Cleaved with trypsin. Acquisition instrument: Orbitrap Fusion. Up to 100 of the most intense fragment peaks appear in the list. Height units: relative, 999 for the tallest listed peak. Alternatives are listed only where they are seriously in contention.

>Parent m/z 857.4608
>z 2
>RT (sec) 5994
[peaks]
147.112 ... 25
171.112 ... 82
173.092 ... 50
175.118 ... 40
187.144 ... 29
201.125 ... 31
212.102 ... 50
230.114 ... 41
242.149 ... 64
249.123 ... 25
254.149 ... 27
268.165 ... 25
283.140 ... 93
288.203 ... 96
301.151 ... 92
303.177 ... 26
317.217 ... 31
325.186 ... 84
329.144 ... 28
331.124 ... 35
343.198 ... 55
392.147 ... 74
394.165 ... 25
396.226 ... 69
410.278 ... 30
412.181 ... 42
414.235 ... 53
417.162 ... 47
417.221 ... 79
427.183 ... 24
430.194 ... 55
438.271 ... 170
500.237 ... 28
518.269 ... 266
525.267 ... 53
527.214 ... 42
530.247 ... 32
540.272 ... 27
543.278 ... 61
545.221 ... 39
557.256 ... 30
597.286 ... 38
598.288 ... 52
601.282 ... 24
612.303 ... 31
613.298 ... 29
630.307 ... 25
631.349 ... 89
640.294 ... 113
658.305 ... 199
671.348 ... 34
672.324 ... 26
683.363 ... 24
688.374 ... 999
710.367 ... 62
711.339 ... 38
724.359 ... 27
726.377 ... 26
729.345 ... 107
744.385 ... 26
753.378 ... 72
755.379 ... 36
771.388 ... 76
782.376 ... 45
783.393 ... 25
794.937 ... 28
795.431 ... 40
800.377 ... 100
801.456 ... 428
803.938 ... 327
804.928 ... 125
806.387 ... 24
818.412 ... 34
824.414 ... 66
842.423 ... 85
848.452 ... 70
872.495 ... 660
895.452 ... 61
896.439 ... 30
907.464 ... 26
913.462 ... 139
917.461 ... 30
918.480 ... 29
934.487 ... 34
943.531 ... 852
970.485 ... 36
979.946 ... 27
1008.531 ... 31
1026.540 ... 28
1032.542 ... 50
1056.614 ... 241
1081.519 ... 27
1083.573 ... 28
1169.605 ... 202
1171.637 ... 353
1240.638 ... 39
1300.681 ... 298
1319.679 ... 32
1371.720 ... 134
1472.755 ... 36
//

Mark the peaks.
171.112: b2+
173.092: int(AT)
175.118: y1+
212.102: int(GAT-H2O)
230.114: int(GAT)
242.149: b3+
301.151: int(GATA)
303.177: y2+
325.186: b4-H2O+
343.198: b4+
396.226: b5-H2O+
414.235: b5+
417.162: int(TAED)
417.221: y3+
518.269: y4+
525.267: b6-H2O+
543.278: b6+
630.307: a7+
631.349: y5+
640.294: b7-H2O+
658.305: b7+
671.348: y6-NH3+
688.374: y6+
753.378: b8-H2O+
771.388: b8+
801.456: y7+
824.414: b9-H2O+
842.423: b9+
848.452: p-H2O++
872.495: y8+
895.452: b10-H2O+
913.462: b10+
943.531: y9+
1008.531: b11-H2O+
1026.540: b11+
1056.614: y10+
1083.573: b12+
1171.637: y11+
1300.681: y12+
1371.720: y13+
1472.755: y14+

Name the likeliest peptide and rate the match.
  IGATAEDIAAIGITNQR, 99%

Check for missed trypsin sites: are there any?
No, none.

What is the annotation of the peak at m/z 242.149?
The peak at m/z 242.149 is assigned to b3+, which represents the first 3 residues (IGA), charge 1+.

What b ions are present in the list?
b2, b3, b4, b5, b6, b7, b8, b9, b10, b11 and b12.